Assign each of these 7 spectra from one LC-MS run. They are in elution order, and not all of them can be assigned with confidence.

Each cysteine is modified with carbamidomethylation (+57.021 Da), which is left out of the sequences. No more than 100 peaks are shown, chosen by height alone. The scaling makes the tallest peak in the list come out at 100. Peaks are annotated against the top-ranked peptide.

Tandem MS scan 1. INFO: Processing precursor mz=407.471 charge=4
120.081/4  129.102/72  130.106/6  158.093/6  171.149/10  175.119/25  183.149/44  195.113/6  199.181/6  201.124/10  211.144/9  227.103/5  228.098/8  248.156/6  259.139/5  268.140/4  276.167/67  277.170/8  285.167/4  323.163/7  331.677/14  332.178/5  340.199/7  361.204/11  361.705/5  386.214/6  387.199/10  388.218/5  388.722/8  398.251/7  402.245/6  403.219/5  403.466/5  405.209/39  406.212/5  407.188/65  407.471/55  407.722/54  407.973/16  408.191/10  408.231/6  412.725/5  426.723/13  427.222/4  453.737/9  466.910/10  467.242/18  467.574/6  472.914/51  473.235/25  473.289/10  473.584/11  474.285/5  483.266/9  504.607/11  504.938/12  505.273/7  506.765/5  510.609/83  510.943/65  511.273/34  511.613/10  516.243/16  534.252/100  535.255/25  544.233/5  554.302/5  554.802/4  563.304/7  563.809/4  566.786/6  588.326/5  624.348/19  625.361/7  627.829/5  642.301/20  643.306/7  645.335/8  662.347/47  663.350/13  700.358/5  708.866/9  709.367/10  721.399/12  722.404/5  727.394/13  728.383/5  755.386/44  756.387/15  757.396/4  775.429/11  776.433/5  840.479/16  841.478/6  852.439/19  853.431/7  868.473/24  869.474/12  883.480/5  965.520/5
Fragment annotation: 175.119 (y1 +R), 276.167 (y2 +T), 405.209 (y3 +E), 534.252 (y4 +E), 662.347 (y5 +K), 331.677 (y5(2+)), 775.429 (y6 +L), 388.218 (y6(2+)), 453.737 (y7(2+) +M), 566.786 (y9(2+) +PE), 708.866 (y11(2+) +QR), 472.914 (y11(3+)), 510.609 (y12(3+) +L), 211.144 (b2 +PL), 248.156 (b4(2+) +QR), 721.399 (b6 +PE), 361.204 (b6(2+)), 852.439 (b7 +M), 426.723 (b7(2+)), 965.520 (b8 +L), 483.266 (b8(2+)), 158.093 (y1-NH3), 259.139 (y2-NH3), 387.199 (y3-H2O), 516.243 (y4-H2O), 323.163 (y5-NH3(2+)), 700.358 (y11-NH3(2+)), 183.149 (a2), 403.219 (precursor-NH3(4+)), 407.471 (precursor(4+)), 227.103 (int(PE)), 285.167 (int(QR)), 398.251 (int(LQR)), 277.170 (y2+i), 332.178 (y5(2+)+i), 361.705 (b6(2+)+i), 403.466 (precursor-NH3(4+)+i), 406.212 (y3+i), 407.722 (precursor(4+)+i), 407.973 (precursor(4+)+2i), 427.222 (b7(2+)+i), 510.943 (y12(3+)+i), 511.273 (y12(3+)+2i), 535.255 (y4+i), 663.350 (y5+i), 709.367 (y11(2+)+i), 722.404 (b6+i), 776.433 (y6+i)
Top candidate: PLQRPEMLKEETR, confident
Mods: none | Calculated monoisotopic mass: 1625.8559 Da | Species: Homo sapiens

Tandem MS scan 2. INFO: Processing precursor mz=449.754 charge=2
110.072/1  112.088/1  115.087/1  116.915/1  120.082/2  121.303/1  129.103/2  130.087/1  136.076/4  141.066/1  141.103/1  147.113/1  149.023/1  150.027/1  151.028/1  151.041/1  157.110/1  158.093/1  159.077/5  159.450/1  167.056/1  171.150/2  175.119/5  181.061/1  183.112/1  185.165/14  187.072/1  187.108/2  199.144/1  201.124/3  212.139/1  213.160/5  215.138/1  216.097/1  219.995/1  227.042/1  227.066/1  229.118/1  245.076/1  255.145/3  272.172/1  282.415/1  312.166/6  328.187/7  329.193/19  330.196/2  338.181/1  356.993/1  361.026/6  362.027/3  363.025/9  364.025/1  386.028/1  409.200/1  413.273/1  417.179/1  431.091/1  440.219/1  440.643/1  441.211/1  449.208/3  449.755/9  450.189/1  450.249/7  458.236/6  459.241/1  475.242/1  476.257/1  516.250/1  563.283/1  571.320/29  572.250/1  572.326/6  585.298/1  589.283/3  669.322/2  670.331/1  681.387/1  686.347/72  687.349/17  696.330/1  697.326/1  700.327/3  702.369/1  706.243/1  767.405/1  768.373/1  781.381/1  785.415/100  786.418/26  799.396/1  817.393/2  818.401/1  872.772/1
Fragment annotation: 175.119 (y1 +R), 272.172 (y2 +P), 329.193 (y3 +G), 458.236 (y4 +Q(+0.98)), 571.320 (y5 +L), 686.347 (y6 +D), 785.415 (y7 +V), 213.160 (b2 +LV), 328.187 (b3 +D), 157.110 (y1-H2O), 158.093 (y1-NH3), 255.145 (y2-NH3), 312.166 (y3-NH3), 441.211 (y4-NH3), 669.322 (y6-NH3), 767.405 (y7-H2O), 185.165 (a2), 449.755 (precursor(2+)), 159.077 (int(Q(+0.98)G-CO)), 187.072 (int(Q(+0.98)G)), 201.124 (int(DL-CO)), 229.118 (int(DL)), 112.088 (R-NH3 immonium), 330.196 (y3+i), 459.241 (y4+i), 572.326 (y5+i), 670.331 (y6-NH3+i), 687.349 (y6+i), 786.418 (y7+i)
Top candidate: LVDLQ(+0.98)GPR, confident
Mods: deamidation on Q5 | Calculated monoisotopic mass: 897.4920 Da

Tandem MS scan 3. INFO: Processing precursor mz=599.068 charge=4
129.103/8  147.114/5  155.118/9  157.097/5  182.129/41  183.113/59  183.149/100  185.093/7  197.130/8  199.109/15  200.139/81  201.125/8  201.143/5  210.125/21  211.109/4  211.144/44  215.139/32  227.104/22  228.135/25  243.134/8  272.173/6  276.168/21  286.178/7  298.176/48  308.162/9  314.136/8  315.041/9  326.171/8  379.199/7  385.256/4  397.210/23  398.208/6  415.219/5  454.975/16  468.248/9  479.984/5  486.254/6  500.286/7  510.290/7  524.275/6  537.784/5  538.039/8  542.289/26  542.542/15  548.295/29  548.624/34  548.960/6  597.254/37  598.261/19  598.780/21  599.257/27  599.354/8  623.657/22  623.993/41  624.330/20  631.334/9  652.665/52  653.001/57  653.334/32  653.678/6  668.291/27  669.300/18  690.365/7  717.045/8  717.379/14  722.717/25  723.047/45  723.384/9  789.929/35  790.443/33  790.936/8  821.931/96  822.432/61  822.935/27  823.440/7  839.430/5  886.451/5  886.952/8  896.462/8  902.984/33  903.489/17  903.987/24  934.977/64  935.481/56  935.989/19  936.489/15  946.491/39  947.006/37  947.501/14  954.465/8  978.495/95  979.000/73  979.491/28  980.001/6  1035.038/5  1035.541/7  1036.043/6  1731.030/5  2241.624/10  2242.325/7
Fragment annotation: 276.168 (y2 +TR), 308.162 (y7(3+)), 821.931 (y13(2+)), 548.295 (y13(3+)), 886.451 (y14(2+) +E), 934.977 (y15(2+) +P), 623.657 (y15(3+)), 978.495 (y16(2+) +S), 652.665 (y16(3+)), 1035.038 (y17(2+) +I), 690.365 (y17(3+)), 722.717 (y18(3+) +P), 542.289 (y18(4+)), 228.135 (b2 +QV), 902.984 (y15-CH4SO(2+)), 210.125 (b2-H2O), 211.109 (b2-NH3), 200.139 (a2), 298.176 (int(PIS)), 314.136 (int(SPE)), 468.248 (int(EPLQ)), 524.275 (int(PISPE)), 201.143 (a2+i), 542.542 (y18(4+)+i), 623.993 (y15(3+)+i), 624.330 (y15(3+)+2i), 653.001 (y16(3+)+i), 653.334 (y16(3+)+2i), 723.047 (y18(3+)+i), 723.384 (y18(3+)+2i), 822.432 (y13(2+)+i), 822.935 (y13(2+)+2i), 823.440 (y13(2+)+3i), 886.952 (y14(2+)+i), 903.489 (y15-CH4SO(2+)+i), 903.987 (y15-CH4SO(2+)+2i), 935.481 (y15(2+)+i), 935.989 (y15(2+)+2i), 936.489 (y15(2+)+3i), 979.000 (y16(2+)+i), 1035.541 (y17(2+)+i), 1036.043 (y17(2+)+2i)
Top candidate: QVPISPEPLQRPEM(+15.99)LKEETR, fairly confident
Mods: oxidation on M14 | Calculated monoisotopic mass: 2392.2420 Da | Species: Homo sapiens

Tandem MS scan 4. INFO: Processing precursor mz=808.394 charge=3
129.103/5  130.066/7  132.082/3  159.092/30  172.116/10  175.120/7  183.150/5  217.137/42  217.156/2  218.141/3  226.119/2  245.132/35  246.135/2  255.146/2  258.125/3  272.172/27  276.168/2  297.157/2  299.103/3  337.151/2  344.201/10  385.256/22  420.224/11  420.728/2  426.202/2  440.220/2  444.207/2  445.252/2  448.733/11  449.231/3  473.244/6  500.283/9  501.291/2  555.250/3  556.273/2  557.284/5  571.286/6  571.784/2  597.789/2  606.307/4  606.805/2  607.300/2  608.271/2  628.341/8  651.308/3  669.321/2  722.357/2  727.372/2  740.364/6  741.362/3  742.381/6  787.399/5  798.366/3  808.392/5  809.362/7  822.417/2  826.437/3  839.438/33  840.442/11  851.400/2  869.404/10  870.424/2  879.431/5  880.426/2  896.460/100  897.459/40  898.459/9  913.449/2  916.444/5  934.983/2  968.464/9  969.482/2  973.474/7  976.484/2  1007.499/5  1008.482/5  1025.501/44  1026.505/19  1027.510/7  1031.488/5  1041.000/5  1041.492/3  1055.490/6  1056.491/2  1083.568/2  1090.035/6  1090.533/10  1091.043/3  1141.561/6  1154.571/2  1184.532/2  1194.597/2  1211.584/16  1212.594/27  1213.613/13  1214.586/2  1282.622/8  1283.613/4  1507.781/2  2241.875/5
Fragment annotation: 175.120 (y1 +R), 272.172 (y2 +P), 385.256 (y3 +L), 500.283 (y4 +D), 628.341 (y5 +Q), 742.381 (y6 +N), 839.438 (y7 +P), 420.224 (y7(2+)), 896.460 (y8 +G), 448.733 (y8(2+)), 1025.501 (y9 +E), 1211.584 (y10 +W), 1282.622 (y11 +A), 1090.035 (y20(2+)), 245.132 (b2 +ML), 344.201 (b3 +V), 473.244 (b4 +E), 787.399 (b7 +GKE), 916.444 (b8 +E), 973.474 (b9 +G), 1141.561 (b11 +PA), 571.286 (b11(2+)), 1212.594 (b12 +A), 255.146 (y2-NH3), 822.417 (y7-NH3), 879.431 (y8-NH3), 440.220 (y8-NH3(2+)), 1007.499 (y9-H2O), 1008.482 (y9-NH3), 1031.488 (y19-H2O(2+)), 1194.597 (b12-H2O), 597.789 (b12-H2O(2+)), 217.137 (a2), 445.252 (a4), 808.392 (precursor(3+)), 226.119 (int(GPA)), 258.125 (int(AW)), 297.157 (int(GPAA)), 444.207 (int(EGKE)), 159.092 (W immonium), 218.141 (a2+i), 246.135 (b2+i), 420.728 (y7(2+)+i), 449.231 (y8(2+)+i), 501.291 (y4+i), 571.784 (b11(2+)+i), 840.442 (y7+i), 897.459 (y8+i), 898.459 (y8+2i), 1026.505 (y9+i), 1027.510 (y9+2i), 1090.533 (y20(2+)+i), 1091.043 (y20(2+)+2i)
Top candidate: MLVEGKEEGPAAWEGPNQDLPR, confident
Mods: none | Calculated monoisotopic mass: 2422.1587 Da | Species: Homo sapiens

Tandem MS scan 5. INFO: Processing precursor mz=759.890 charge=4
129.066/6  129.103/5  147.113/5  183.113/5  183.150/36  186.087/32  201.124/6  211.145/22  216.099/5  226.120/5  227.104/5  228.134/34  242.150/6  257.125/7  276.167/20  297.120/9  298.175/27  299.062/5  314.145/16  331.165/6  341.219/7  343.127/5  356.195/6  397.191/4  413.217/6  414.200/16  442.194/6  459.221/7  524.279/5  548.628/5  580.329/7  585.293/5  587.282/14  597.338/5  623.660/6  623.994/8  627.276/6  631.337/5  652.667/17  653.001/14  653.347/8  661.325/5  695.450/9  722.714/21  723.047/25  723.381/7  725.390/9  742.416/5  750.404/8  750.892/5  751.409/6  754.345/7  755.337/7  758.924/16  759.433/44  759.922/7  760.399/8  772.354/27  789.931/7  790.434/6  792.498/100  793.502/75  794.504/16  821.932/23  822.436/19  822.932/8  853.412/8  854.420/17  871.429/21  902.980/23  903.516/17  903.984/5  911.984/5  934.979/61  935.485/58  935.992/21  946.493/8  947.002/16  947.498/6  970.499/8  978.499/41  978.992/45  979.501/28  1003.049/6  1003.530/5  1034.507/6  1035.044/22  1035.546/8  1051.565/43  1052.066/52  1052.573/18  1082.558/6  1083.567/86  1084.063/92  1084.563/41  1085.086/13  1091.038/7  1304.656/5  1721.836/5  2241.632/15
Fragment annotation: 276.167 (y2 +TR), 1304.656 (y10), 821.932 (y13(2+) +PLQ), 934.979 (y15(2+) +PE), 623.660 (y15(3+)), 978.499 (y16(2+) +S), 652.667 (y16(3+)), 1035.044 (y17(2+) +I), 1083.567 (y18(2+) +P), 722.714 (y18(3+)), 216.099 (b2 +QS), 459.221 (b5 +SGV), 587.282 (b6 +Q), 772.354 (b8 +GQ), 871.429 (b9 +V), 1084.563 (y9-CH4SO), 789.931 (y13-CH4SO(2+)), 902.980 (y15-CH4SO(2+)), 1003.049 (y17-CH4SO(2+)), 1051.565 (y18-CH4SO(2+)), 343.127 (b4-NH3), 442.194 (b5-NH3), 627.276 (b7-NH3), 754.345 (b8-H2O), 755.337 (b8-NH3), 853.412 (b9-H2O), 298.175 (int(PIS)), 314.145 (int(QGQ)), 331.165 (int(SSGV)), 413.217 (int(VQGQ)), 623.994 (y15(3+)+i), 653.001 (y16(3+)+i), 723.047 (y18(3+)+i), 723.381 (y18(3+)+2i), 790.434 (y13-CH4SO(2+)+i), 822.436 (y13(2+)+i), 822.932 (y13(2+)+2i), 935.485 (y15(2+)+i), 935.992 (y15(2+)+2i), 978.992 (y16(2+)+i), 979.501 (y16(2+)+2i), 1035.546 (y17(2+)+i), 1052.066 (y18-CH4SO(2+)+i), 1052.573 (y18-CH4SO(2+)+2i), 1084.063 (y18(2+)+i)
Top candidate: QSSGVQGQVPISPEPLQRPEM(+15.99)LKEETR, fairly confident
Mods: oxidation on M21 | Calculated monoisotopic mass: 3035.5346 Da | Species: Homo sapiens

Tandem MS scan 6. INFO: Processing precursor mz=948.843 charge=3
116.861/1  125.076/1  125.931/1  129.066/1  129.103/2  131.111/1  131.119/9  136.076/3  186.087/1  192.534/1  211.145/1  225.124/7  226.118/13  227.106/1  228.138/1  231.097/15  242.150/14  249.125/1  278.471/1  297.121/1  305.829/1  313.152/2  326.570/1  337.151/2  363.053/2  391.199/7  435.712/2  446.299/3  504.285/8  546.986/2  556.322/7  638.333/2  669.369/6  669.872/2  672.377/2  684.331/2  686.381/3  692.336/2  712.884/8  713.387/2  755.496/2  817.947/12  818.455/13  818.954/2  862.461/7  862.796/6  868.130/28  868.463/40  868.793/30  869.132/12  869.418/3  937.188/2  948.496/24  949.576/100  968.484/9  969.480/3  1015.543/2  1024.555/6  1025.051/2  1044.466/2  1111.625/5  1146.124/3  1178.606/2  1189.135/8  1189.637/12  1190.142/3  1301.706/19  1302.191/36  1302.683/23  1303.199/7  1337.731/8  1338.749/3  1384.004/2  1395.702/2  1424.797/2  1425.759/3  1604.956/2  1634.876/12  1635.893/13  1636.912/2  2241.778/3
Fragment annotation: 1111.625 (y9), 556.322 (y9(2+)), 1337.731 (y11 +PE), 669.369 (y11(2+)), 712.884 (y12(2+) +S), 1634.876 (y14 +PI), 817.947 (y14(2+)), 1189.135 (y22(2+)), 1301.706 (y24(2+) +PQ), 868.130 (y24(3+)), 242.150 (b2 +LQ), 129.103 (y1-H2O), 1015.543 (y18-NH3(2+)), 225.124 (b2-NH3), 313.152 (int(PQS)), 669.872 (y11(2+)+i), 713.387 (y12(2+)+i), 818.455 (y14(2+)+i), 818.954 (y14(2+)+2i), 868.463 (y24(3+)+i), 868.793 (y24(3+)+2i), 869.132 (y24(3+)+3i), 1189.637 (y22(2+)+i), 1190.142 (y22(2+)+2i), 1635.893 (y14+i)
Top candidate: LQPQSSGVQGQVPISPEPLQRPEMLK as its M+1 isotope, tentative

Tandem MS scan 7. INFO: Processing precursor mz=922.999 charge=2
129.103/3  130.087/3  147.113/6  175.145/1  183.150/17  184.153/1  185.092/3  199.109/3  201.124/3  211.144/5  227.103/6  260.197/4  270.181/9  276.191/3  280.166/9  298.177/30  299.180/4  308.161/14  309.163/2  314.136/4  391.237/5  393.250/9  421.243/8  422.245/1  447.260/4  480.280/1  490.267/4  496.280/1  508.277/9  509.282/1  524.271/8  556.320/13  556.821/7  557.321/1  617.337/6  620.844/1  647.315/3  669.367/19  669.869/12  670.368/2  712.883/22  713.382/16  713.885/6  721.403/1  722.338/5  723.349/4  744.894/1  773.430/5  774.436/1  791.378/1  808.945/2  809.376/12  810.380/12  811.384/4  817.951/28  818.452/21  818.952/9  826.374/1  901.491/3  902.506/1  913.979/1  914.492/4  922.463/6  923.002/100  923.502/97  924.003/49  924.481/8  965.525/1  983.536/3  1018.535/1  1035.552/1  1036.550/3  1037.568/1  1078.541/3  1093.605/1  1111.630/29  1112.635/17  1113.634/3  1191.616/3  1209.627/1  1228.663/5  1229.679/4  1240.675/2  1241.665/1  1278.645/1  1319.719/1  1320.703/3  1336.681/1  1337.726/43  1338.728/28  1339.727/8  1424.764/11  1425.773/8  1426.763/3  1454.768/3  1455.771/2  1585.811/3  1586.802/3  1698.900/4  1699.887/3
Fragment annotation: 147.113 (y1 +K), 260.197 (y2 +L), 391.237 (y3 +M), 617.337 (y5 +PE), 773.430 (y6 +R), 901.491 (y7 +Q), 1111.630 (y9 +PL), 556.320 (y9(2+)), 1240.675 (y10 +E), 620.844 (y10(2+)), 1337.726 (y11 +P), 669.367 (y11(2+)), 1424.764 (y12 +S), 712.883 (y12(2+)), 817.951 (y14(2+) +PI), 308.161 (b3 +(-17.03)-QVP), 421.243 (b4 +I), 508.277 (b5 +S), 1228.663 (b11), 1454.768 (b13 +PE), 1585.811 (b14 +M), 1698.900 (b15 +L), 129.103 (y1-H2O), 130.087 (y1-NH3), 1319.719 (y11-H2O), 1320.703 (y11-NH3), 808.945 (y14-H2O(2+)), 490.267 (b5-H2O), 280.166 (a3), 393.250 (a4), 480.280 (a5), 1426.763 (a13), 914.492 (precursor-NH3(2+)), 923.002 (precursor(2+)), 183.150 (int(PI-CO)), 185.092 (int(SP)), 199.109 (int(PE-CO)), 201.124 (int(IS)), 211.144 (int(PI)), 227.103 (int(PE)), 298.177 (int(PIS)), 314.136 (int(SPE)), 524.271 (int(PISPE)), 721.403 (int(PEPLQR)), 184.153 (int(PI-CO)+i), 299.180 (int(PIS)+i), 309.163 (b3+i), 422.245 (b4+i), 509.282 (b5+i), 556.821 (y9(2+)+i), 557.321 (y9(2+)+2i), 669.869 (y11(2+)+i), 670.368 (y11(2+)+2i), 713.382 (y12(2+)+i), 713.885 (y12(2+)+2i), 774.436 (y6+i), 818.452 (y14(2+)+i), 818.952 (y14(2+)+2i), 923.502 (precursor(2+)+i), 924.003 (precursor(2+)+2i), 1112.635 (y9+i), 1113.634 (y9+2i), 1338.728 (y11+i), 1339.727 (y11+2i), 1425.773 (y12+i), 1455.771 (b13+i), 1586.802 (b14+i)
Top candidate: (-17.03)-QVPISPEPLQRPEMLK, confident
Mods: cyclisation to pyroglutamate on the N-terminus | Calculated monoisotopic mass: 1843.9866 Da | Species: Homo sapiens

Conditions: Source organism: Homo sapiens. Fragmentation: HCD.